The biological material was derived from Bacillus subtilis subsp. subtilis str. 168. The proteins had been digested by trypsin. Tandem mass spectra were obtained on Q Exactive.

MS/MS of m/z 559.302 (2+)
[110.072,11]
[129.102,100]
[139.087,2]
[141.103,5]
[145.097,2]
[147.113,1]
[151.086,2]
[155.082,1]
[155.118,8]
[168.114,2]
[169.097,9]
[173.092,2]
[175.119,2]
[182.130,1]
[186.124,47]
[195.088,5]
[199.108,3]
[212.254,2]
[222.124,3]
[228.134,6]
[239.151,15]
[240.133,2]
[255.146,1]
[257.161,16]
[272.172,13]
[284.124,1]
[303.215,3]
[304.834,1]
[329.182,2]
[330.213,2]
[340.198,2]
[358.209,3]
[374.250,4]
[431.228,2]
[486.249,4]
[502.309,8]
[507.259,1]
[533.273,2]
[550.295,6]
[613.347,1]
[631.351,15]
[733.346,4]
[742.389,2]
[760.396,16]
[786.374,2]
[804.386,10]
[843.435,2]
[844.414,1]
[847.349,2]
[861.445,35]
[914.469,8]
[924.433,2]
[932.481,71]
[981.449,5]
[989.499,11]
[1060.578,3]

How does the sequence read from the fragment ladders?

Taking the precursor at m/z 559.302 with its charge of 2+, we get a neutral mass of 1116.589 Da.

The y-ion series, read from the C-terminus, with a start of 19.018 (water plus a proton):
y1 147.113: +128.095 = K
y2 303.215: +156.102 = R
y3 374.250: +71.035 = A
y4 502.309: +128.059 = Q
y5 631.351: +129.042 = E
y6 760.396: +129.045 = E
y7 861.445: +101.049 = T
y8 932.481: +71.036 = A
y9 1060.578: +128.097 = K
From the last y ion up to MH+: 57.02 = G

The b ions, taken from the N-terminus, build up from a proton (1.007):
b2 186.124: +185.117 = possibly G + K
b3 257.161: +71.037 = A
b4 358.209: +101.048 = T

The matching peptide is GKATEEQARK; 1116.589 Da is its calculated mass.

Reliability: 0.99
Peak identities:
| m/z | ion |
|---|---|
| 147.113 | y1 |
| 303.215 | y2 |
| 374.250 | y3 |
| 502.309 | y4 |
| 631.351 | y5 |
| 760.396 | y6 |
| 861.445 | y7 |
| 431.228 | y7^2 |
| 932.481 | y8 |
| 1060.578 | y9 |
| 186.124 | b2 |
| 257.161 | b3 |
| 358.209 | b4 |
| 486.249 | b9^2 |
| 129.102 | y1-H2O |
| 613.347 | y5-H2O |
| 742.389 | y6-H2O |
| 843.435 | y7-H2O |
| 844.414 | y7-NH3 |
| 914.469 | y8-H2O |
| 168.114 | b2-H2O |
| 169.097 | b2-NH3 |
| 239.151 | b3-H2O |
| 240.133 | b3-NH3 |
| 340.198 | b4-H2O |
| 330.213 | a4 |
| 550.295 | prec-H2O^2 |
| 145.097 | AT-CO internal |
| 155.082 | AT-H2O internal |
| 173.092 | AT internal |